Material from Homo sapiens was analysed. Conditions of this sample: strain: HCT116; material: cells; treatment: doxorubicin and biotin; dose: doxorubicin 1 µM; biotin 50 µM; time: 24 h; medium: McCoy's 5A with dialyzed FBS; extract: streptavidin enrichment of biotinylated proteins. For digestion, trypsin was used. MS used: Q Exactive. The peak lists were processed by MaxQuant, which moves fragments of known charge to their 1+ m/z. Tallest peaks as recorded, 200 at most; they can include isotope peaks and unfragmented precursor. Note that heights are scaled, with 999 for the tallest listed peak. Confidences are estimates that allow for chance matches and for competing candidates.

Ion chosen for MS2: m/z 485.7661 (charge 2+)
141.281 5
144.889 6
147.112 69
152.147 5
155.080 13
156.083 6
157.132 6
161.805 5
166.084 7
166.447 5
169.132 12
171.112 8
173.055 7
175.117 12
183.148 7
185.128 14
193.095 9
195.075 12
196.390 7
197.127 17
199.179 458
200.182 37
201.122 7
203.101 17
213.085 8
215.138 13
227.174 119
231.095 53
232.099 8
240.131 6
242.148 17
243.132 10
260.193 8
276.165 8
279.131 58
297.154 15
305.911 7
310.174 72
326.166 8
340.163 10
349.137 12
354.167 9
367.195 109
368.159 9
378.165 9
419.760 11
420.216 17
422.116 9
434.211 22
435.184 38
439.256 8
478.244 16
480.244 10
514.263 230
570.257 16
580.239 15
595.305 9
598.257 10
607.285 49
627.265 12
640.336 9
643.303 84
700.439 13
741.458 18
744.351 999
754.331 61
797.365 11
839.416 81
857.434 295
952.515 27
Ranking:
#1 LLTEFGYK (prob. 99%)
PTMs: none
Formula: C47H71N9O13
Monoisotopic mass: 969.5171 Da
Species: Homo sapiens
Precursor neutral mass: 969.518 Da
Peptide ends: one end was not made by the enzyme
Assigned peaks: 744.351 y6; 199.179 a2; 857.434 y7; 514.263 y4; 227.174 b2; 367.195 y3; 643.303 y5; 839.416 y7-18; 310.174 y2; 147.112 y1; 231.095 int TE; 435.184 int TEFG; 200.182 a2 isotope; 420.216 y7-18^2; 197.127 int LT-18; 203.101 int TE-28; 215.138 int LT; 368.159 int FGY; 378.165 int TEF; 213.085 int TE-18; 232.099 int TE isotope; 439.256 b4-18